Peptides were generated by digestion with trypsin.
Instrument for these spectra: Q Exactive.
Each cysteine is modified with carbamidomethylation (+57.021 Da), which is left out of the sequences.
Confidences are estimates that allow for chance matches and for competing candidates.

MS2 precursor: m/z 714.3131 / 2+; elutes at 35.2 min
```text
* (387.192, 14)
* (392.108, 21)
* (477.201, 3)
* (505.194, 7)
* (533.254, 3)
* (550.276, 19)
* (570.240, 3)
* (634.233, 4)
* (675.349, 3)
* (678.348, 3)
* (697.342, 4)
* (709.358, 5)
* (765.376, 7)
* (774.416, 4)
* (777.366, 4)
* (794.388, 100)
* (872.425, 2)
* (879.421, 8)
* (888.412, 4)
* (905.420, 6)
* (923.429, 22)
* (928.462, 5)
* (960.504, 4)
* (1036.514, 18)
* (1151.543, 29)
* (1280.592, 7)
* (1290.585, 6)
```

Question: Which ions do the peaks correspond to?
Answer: y6 794.388 | y9 1151.543 | y7 923.429 | b3 392.108 | y8 1036.514 | y3 387.192 | b4 505.194 | y10 1280.592 | y7-18 905.420 | y6-17 777.366 | b5 634.233 | y5 697.342 | a4 477.201 | b5-64 570.240

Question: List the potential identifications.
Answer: M[Oxidation]EDLEPFYPDR
Match probability: 0.99

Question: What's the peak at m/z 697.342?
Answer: Peak m/z 697.342 -> y5: the last 5 residues (FYPDR), charge 1+.